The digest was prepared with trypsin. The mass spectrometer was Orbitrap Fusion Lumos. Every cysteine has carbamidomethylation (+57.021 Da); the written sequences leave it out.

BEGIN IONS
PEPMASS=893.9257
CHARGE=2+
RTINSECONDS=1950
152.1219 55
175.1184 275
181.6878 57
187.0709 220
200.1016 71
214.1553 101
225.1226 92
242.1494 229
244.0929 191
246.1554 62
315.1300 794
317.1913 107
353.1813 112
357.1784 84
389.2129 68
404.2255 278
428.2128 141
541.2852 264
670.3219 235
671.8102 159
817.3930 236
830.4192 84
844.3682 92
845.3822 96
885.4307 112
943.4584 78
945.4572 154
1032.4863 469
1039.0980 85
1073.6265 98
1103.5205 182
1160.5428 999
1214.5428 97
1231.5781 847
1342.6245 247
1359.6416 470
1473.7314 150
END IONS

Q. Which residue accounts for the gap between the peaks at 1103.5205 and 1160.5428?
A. A difference of 57.0223 is observed; it matches glycine (G), residue mass 57.0215.

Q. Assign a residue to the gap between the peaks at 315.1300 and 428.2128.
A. The difference is 113.0828, which corresponds to leucine or isoleucine (L/I), residue mass 113.0841.

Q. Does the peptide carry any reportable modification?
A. None to report.

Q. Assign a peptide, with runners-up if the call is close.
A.
#1 ADQLQAGASQFEHSAAR (0.99)

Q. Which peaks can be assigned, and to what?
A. [(175.1184, "y1"), (246.1554, "y2"), (317.1913, "y3"), (404.2255, "y4"), (541.2852, "y5"), (670.3219, "y6"), (817.3930, "y7"), (945.4572, "y8"), (1032.4863, "y9"), (1103.5205, "y10"), (1160.5428, "y11"), (1231.5781, "y12"), (1359.6416, "y13"), (187.0709, "b2"), (315.1300, "b3"), (428.2128, "b4"), (1214.5428, "y12-NH3"), (1342.6245, "y13-NH3"), (671.8102, "y13-NH3^2+"), (200.1016, "int(QA)"), (214.1553, "int(QL-CO)"), (242.1494, "int(QL)"), (244.0929, "int(DQ)"), (357.1784, "int(DQL)")]